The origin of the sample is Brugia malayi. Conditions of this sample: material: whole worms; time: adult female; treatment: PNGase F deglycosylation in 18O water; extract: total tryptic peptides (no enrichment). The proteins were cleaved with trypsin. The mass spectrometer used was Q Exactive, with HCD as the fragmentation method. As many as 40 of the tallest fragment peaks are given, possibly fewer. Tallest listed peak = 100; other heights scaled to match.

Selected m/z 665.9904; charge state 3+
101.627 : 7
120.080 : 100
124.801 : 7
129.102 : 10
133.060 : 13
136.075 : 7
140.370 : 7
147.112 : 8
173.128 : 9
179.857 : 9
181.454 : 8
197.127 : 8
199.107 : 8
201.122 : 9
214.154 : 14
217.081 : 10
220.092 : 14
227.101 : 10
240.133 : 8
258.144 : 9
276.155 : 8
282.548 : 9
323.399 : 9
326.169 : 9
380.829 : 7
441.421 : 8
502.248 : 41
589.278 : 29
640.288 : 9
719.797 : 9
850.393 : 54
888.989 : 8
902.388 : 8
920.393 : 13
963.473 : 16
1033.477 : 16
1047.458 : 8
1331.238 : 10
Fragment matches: 147.112 is y1, 276.155 is y2, 502.248 is y4, 589.278 is y5, 850.393 is y7, 963.473 is y8, 920.393 is b8, 1033.477 is b9, 129.102 is y1-H2O, 258.144 is y2-H2O, 326.169 is b3-NH3, 640.288 is b6-H2O, 902.388 is b8-H2O, 214.154 is a2, 199.107 is int(PE-CO), 217.081 is int(TD), 227.101 is int(PE), 120.080 is immonium F
Sequence: QLTDEAFDILNFSPEEK
Est. probability: 90%
PTMs: none
Formula: C89H134N20O32
Theoretical neutral mass: 1994.9473 Da
Observed mass: 1994.949 Da
Cleavage: one end was not made by the enzyme